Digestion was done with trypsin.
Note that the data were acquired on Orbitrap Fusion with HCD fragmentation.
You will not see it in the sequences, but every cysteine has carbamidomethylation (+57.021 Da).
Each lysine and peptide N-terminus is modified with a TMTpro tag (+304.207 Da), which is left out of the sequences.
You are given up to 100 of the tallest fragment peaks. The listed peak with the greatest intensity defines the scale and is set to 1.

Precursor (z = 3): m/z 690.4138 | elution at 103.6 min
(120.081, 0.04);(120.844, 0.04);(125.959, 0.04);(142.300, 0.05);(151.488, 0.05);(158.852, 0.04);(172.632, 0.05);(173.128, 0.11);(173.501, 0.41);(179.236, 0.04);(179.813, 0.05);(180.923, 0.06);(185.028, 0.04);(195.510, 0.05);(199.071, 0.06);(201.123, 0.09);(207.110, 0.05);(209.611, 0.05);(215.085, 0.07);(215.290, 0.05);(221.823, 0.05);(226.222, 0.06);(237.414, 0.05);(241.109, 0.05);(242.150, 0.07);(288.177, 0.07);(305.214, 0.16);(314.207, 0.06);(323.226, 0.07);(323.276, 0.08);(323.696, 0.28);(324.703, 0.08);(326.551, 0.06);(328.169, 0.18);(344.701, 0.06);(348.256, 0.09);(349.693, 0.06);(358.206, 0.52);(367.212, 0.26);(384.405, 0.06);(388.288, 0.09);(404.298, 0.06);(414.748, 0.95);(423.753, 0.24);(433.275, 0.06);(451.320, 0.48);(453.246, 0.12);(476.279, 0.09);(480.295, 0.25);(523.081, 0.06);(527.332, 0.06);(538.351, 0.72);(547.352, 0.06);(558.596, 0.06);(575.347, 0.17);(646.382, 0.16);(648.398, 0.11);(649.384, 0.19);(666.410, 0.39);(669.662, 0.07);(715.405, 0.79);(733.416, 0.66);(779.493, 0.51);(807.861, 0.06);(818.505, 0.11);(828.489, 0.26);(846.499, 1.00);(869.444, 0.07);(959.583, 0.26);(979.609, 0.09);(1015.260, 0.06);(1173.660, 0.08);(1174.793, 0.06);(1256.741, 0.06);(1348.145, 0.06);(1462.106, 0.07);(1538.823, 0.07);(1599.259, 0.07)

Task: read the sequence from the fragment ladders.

The neutral mass calculated from the precursor m/z 690.4138 and charge 3+ is 2068.220 Da.

Reading from the C-terminal end, the y series starts at water plus a proton (19.018):
y1 451.320: +432.302 = K(+304.21)
y2 538.351: +87.031 = S
y3 666.410: +128.059 = Q
y4 779.493: +113.083 = L/I
y6 979.609: +200.116 = a mass that would fit L/I + S, or T + V
The whole peptide (MH+) lies 1089.62 above the last y ion, matching residues not identified by this step

b series, N-terminal end first, starting from the mass of a proton (1.007):
b2 476.279: +475.272 = a mass that would fit G + N, after taking off the terminal +304.21
b3 575.347: +99.068 = V
b4 646.382: +71.035 = A
b5 733.416: +87.034 = S
b6 846.499: +113.083 = L/I
b7 959.583: +113.084 = L/I

Joining the ladders at b 959.583 and y 979.609: 131.04 = M

Reading, N- to C-terminus: {475.272}VASLLM{200.116}LQSK (unresolved stretches are given as masses). Each L may be isoleucine.

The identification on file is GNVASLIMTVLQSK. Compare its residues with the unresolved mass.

Gap 475.272 -> [TMTpro]-GN (475.272)
Gap 200.116 -> TV (200.116)
Peptide mass: 2068.221 Da (calculated).

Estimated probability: 0.99
Fragment matches: 173.128 [int SL-CO] | 201.123 [int SL] | 242.150 [int LQ] | 305.214 [intact tag] | 314.207 [int SLI] | 324.703 [y3-H2O++] | 451.320 [y1] | 476.279 [b2] | 538.351 [y2] | 547.352 [a3] | 575.347 [b3] | 646.382 [b4] | 648.398 [y3-H2O] | 649.384 [y3-NH3] | 666.410 [y3] | 715.405 [b5-H2O] | 733.416 [b5] | 779.493 [y4] | 818.505 [a6] | 828.489 [b6-H2O] | 846.499 [b6] | 959.583 [b7] | 979.609 [y6] | 1173.660 [b9-H2O]